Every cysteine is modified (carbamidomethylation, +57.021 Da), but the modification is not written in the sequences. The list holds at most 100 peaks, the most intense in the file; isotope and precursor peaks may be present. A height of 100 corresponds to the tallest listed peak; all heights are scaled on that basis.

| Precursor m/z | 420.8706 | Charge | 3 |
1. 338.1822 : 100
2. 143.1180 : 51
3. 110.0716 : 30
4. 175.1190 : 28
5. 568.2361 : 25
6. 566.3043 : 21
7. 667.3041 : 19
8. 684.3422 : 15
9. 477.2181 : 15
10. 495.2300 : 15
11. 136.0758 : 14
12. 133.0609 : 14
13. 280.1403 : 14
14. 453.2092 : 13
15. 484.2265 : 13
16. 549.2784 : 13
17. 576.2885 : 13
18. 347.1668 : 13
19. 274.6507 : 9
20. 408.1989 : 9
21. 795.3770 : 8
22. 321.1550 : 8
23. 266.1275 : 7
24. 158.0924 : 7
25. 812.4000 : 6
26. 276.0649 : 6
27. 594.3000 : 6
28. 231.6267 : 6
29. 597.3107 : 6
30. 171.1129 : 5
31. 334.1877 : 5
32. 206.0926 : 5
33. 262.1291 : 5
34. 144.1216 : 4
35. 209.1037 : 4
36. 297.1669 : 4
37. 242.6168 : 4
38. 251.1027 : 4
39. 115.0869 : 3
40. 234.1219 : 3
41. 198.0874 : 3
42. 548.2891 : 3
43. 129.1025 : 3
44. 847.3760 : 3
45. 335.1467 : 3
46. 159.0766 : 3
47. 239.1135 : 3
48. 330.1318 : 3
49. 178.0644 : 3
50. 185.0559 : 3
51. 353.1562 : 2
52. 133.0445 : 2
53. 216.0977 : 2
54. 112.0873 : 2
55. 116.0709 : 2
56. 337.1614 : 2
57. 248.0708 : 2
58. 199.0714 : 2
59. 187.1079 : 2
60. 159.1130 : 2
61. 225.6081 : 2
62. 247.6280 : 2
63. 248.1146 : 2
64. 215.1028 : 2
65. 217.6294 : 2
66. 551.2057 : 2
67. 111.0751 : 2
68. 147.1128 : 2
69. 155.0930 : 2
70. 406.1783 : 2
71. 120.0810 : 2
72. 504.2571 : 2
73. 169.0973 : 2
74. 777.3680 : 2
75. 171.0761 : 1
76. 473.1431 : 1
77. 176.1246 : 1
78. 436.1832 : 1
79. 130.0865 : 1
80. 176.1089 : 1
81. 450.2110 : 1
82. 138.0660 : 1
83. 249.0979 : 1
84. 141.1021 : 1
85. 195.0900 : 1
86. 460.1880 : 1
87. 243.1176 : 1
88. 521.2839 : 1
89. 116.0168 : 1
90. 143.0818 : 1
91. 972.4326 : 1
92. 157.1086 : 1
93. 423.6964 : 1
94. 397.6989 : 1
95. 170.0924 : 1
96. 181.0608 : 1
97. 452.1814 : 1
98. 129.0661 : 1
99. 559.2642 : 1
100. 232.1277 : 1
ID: AAHQSVVDDYR - 0.99
Modifications: none
Molecular formula: C53H81N17O19
Precursor error: +0.4 ppm
Matched intensity: 59%
Residues whose order the peaks leave open: none
Peak labels:
110.0716	imm(H)
111.0751	imm(H) isotope
112.0873	imm(R-NH3)
115.0869	a2+
136.0758	imm(Y)
143.0818	b2+
157.1086	y1-H2O+
158.0924	y1-NH3+
159.1130	int SV-CO
169.0973	int SV-H2O
175.1190	y1+
176.1246	y1+ isotope
187.1079	int SV
198.0874	int QS-H2O
209.1037	int AH
215.1028	int VD
216.0977	int QS
239.1135	b5-H2O++
262.1291	b3-H2O+
280.1403	b3+
321.1550	y2-NH3+
330.1318	int VDD
335.1467	int HQS-H2O
337.1614	int AHQ
338.1822	y2+
353.1562	int HQS
408.1989	b4+
436.1832	y3-NH3+
453.2092	y3+
477.2181	b5-H2O+
495.2300	b5+
551.2057	y4-NH3+
566.3043	a6+
568.2361	y4+
576.2885	b6-H2O+
594.3000	b6+
667.3041	y5+

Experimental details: Species in the dataset: Spodoptera frugiperda and Trichoplusia ni. Experimental condition: strain: Sf21; material: cells; extract: tryptic peptides, high pH reversed-phase prefractionated; method: MaxQuant Andromeda peak list, HCD FTMS. The proteins had been digested by trypsin. The software merged each recognised isotope cluster into one peak at charge 1.